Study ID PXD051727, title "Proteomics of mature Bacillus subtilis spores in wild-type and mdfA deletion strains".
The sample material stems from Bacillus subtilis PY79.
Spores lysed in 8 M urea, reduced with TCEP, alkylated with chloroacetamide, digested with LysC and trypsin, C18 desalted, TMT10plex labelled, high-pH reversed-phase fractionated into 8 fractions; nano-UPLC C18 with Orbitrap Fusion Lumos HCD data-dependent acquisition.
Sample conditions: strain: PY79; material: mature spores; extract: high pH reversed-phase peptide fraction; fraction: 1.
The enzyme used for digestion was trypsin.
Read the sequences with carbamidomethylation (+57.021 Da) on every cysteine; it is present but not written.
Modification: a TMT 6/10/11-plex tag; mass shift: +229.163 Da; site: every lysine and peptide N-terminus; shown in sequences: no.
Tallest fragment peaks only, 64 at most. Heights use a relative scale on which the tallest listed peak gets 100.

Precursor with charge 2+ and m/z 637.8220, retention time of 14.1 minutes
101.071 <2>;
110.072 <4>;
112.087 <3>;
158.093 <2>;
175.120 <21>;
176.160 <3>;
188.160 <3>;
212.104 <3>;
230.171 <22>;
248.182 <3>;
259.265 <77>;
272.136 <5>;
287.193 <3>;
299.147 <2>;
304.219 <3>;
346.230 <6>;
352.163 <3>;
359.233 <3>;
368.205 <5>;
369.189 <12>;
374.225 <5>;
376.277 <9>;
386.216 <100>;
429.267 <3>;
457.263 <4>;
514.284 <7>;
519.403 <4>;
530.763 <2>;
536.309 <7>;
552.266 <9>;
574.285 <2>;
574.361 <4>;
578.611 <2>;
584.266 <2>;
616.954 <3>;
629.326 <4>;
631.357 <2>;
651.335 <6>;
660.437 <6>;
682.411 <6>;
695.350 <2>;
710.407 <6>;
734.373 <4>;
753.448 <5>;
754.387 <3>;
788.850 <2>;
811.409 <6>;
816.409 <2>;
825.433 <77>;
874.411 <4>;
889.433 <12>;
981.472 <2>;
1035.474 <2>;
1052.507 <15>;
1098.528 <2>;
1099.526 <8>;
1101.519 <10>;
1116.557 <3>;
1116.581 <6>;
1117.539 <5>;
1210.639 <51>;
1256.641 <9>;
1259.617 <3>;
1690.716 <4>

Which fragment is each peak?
{"175.12": "y1+", "386.22": "y3+", "754.39": "y7+", "287.19": "b1+", "374.23": "b2+", "889.43": "b7+", "158.09": "y1-NH3+", "272.14": "y2-NH3+", "368.21": "y3-H2O+", "369.19": "y3-NH3+", "457.26": "b3-CH4SO+", "514.28": "b4-CH4SO+", "710.41": "b6-CH4SO+", "825.43": "b7-CH4SO+", "346.23": "a2+", "112.09": "Imm-R-NH3", "230.17": "tag ion"}

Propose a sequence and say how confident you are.
GSM(+15.99)GPVDPNR - almost certain, 99%

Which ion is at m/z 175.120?
The peak at m/z 175.120 is the ion y1+, which here means the last residue (R), charge 1+.